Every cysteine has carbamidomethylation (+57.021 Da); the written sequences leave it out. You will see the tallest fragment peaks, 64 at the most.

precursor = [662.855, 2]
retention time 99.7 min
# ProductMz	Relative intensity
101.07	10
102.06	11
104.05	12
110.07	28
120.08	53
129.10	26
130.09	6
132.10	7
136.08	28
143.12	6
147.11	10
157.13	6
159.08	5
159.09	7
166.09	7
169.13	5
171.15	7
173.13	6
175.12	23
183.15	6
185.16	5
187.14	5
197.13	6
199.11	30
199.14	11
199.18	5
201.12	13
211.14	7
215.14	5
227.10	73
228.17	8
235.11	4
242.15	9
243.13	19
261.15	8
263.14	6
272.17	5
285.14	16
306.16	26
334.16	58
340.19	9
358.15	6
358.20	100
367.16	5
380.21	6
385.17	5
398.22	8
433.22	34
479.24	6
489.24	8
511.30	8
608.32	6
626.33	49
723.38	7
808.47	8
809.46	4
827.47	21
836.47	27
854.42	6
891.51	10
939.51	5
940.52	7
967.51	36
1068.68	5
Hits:
  HFLLDPLMPEL, very high
Formula: C63H97N13O16S | Explained intensity: 56% | Cleavages seen: 9 of 10 | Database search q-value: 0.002 | Protein match: 28S rRNA (cytosine-C(5))-methyltransferase (NSUN5, Q96P11) | Taxon: Homo sapiens | Neutral mass: 1323.695 Da | Residues whose order the peaks leave open: H1-F2
Fragment matches: immonium E 102.06 | immonium M 104.05 | immonium H 110.07 | immonium F 120.08 | y1 132.10 | internal-PL-CO 183.15 | internal-PE-CO 199.11 | internal-PL 211.14 | internal-PE 227.10 | y2-H2O 243.13 | y2 261.15 | b2 285.14 | y3-H2O 340.19 | y3 358.20 | b3-H2O 380.21 | b3 398.22 | y4 489.24 | b4 511.30 | b5-H2O 608.32 | b5 626.33 | b6 723.38 | a7 808.47 | b7 836.47 | a8 939.51 | b8 967.51

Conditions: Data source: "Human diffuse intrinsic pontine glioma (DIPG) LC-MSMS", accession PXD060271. organism=Homo sapiens. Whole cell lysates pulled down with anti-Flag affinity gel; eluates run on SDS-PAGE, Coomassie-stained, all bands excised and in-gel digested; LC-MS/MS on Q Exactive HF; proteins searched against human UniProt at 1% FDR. Sample conditions: material: cells; extract: anti-Flag immunoprecipitation. Protein cleavage by trypsin. MS2 spectra: HCD, acquired on Q Exactive HF.